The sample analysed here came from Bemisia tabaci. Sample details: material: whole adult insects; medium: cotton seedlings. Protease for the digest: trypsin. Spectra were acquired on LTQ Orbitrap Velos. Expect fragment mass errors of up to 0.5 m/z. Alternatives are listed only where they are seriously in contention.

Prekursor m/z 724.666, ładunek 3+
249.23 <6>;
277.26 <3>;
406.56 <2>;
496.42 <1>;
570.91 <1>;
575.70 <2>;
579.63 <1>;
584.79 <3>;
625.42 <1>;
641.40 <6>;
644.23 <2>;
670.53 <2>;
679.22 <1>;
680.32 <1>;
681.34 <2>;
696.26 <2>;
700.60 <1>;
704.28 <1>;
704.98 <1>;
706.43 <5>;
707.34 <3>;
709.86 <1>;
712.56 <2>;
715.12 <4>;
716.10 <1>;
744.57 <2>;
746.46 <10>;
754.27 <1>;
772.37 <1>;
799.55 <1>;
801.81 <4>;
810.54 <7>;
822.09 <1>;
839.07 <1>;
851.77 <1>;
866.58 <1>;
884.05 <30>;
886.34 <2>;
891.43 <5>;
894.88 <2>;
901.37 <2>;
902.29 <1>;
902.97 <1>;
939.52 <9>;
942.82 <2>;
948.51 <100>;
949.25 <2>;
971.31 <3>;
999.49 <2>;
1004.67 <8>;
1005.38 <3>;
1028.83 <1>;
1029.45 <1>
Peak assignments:
y7 901.37
y12++ 746.46
y13++ +Q 810.54
y14++ +F 884.05
y15++ +E 948.51
b2 +YL 277.26
y15-H2O++ 939.52
b16-H2O++ 1004.67
a2 249.23
y7 isotope 902.29
Match: YLEFQGFEEKFEEC[+45.9877]ISK
P(correct): 90%
Modifications: methylthio (MMTS) blocking on C14
Theoretical neutral mass: 2170.9591 Da
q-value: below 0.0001
Protein match: Dynamin-type G domain-containing protein (BEMITA_LOCUS8714, A0A9P0AGB5)
Measured neutral mass: 2170.976 Da
Stretches of unproven order: Y1-L2, G6-K10, F11-K17